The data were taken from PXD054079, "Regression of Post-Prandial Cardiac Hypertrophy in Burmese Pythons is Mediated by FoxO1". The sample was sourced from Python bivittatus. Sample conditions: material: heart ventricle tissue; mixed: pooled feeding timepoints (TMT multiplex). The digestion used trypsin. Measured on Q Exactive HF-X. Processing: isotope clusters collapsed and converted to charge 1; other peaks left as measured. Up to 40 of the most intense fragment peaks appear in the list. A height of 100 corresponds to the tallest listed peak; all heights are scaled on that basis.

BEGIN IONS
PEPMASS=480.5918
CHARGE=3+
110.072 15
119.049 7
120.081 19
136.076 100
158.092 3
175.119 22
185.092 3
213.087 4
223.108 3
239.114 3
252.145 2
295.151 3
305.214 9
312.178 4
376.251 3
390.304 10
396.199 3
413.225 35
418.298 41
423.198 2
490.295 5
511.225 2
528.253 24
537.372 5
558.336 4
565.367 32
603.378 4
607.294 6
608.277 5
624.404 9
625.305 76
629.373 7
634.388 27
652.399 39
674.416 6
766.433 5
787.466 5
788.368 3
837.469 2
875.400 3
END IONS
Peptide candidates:
1. [TMTpro]-LFSYPDTHR (secure)
PTMs: a TMTpro tag on the N-terminus | Chemical formula: C60[13C]7H99N15[15N]2O18 | Theoretical neutral mass: 1438.7530 Da | Mass error: +0.4 ppm | Bond coverage: 8 of 8 | Protein match: Catalase (CAT, A0A9F2WGG4) | Observed mass: 1438.754 Da | Residues whose order the peaks leave open: none
Matched peaks:
| m/z | ion |
|---|---|
| 175.119 | y1 +R |
| 312.178 | y2 +H |
| 413.225 | y3 +T |
| 528.253 | y4 +D |
| 625.305 | y5 +P |
| 788.368 | y6 +Y |
| 875.400 | y7 +S |
| 418.298 | b1 +[TMTpro]-L |
| 565.367 | b2 +F |
| 652.399 | b3 +S |
| 158.092 | y1-NH3 |
| 295.151 | y2-NH3 |
| 396.199 | y3-NH3 |
| 511.225 | y4-NH3 |
| 607.294 | y5-H2O |
| 608.277 | y5-NH3 |
| 634.388 | b3-H2O |
| 390.304 | a1 |
| 537.372 | a2 |
| 624.404 | a3 |
| 185.092 | internal PD-CO |
| 213.087 | internal PD |
| 239.114 | internal TH |
| 110.072 | imm H |
| 120.081 | imm F |
| 136.076 | imm Y |
| 305.214 | intact tag |